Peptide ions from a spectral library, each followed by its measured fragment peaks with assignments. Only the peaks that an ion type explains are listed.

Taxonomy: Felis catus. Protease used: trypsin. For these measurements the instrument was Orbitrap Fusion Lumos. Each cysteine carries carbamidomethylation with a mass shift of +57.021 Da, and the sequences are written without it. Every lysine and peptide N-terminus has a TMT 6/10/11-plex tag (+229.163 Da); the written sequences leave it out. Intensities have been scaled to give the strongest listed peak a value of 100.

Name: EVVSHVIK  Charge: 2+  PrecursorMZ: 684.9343
110.071:7 = imm(H),
225.097:5 = int SH,
230.169:73 = cleaved tag,
324.165:13 = int VSH,
331.217:27 = a1,
359.212:86 = b1,
376.275:94 = y1,
391.223:11 = b5++,
423.234:9 = int VVSH,
430.285:26 = a2,
458.280:84 = b2,
489.359:100 = y2,
505.830:7 = y7++,
529.353:11 = a3,
557.348:79 = b3,
588.426:66 = y3,
616.385:7 = a4,
626.369:9 = b4-H2O,
644.380:64 = b4,
675.927:33 = parent-H2O++,
725.485:49 = y4,
753.443:22 = a5,
763.427:22 = b5-H2O,
781.438:82 = b5,
812.516:82 = y5,
852.511:13 = a6,
880.506:77 = b6,
911.584:48 = y6,
993.589:44 = b7,
1010.652:33 = y7
ID confidence: very strong, 99%